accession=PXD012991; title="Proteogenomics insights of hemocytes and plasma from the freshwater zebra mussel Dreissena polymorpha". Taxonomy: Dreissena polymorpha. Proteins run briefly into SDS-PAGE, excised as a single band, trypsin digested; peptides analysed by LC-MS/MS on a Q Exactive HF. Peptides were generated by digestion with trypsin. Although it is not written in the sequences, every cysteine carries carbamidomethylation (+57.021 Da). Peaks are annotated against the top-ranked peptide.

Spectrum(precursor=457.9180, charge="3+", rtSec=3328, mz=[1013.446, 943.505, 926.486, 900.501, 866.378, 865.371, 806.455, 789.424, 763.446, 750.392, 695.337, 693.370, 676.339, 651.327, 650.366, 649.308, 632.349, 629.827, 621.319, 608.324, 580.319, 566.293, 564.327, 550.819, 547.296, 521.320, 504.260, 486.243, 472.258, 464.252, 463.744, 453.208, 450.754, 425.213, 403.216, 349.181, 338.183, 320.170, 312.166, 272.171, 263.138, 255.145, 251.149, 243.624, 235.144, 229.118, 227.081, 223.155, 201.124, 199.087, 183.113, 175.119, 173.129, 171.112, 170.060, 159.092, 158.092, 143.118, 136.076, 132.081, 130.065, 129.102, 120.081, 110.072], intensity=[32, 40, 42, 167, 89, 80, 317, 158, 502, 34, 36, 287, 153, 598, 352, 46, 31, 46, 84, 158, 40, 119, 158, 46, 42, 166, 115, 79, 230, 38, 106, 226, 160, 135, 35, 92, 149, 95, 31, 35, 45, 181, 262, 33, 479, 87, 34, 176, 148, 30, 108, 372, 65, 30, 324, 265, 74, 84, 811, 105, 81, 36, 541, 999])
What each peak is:
Imm-H	110.072
Imm-F	120.081
y_1-NH3	158.092
y_1	175.119
a_2	201.124
b_2	229.118
y_5-H2O^2	338.183
internal DSLH	453.208
y_7-NH3^2	463.744
y_7^2	472.258
y_4-NH3	547.296
y_4	564.327
b_5	566.293
y_10-NH3^2	621.319
y_10^2	629.827
y_5-NH3	676.339
y_5	693.370
y_6-NH3	789.424
y_6	806.455
y_7-NH3	926.486
y_7	943.505
Assignment: IDSLHLEFAK(carb)R (very likely)
Calculated monoisotopic mass: 1370.7306 Da
Precursor mass error: +1.1 ppm
Matched intensity: 41%
Bond coverage: 7 of 10
Protein: F-actin cross-linking protein (DPMN_090261, A0A9D4KXE1)
Protein positions: 506-516
Taxon: Dreissena polymorpha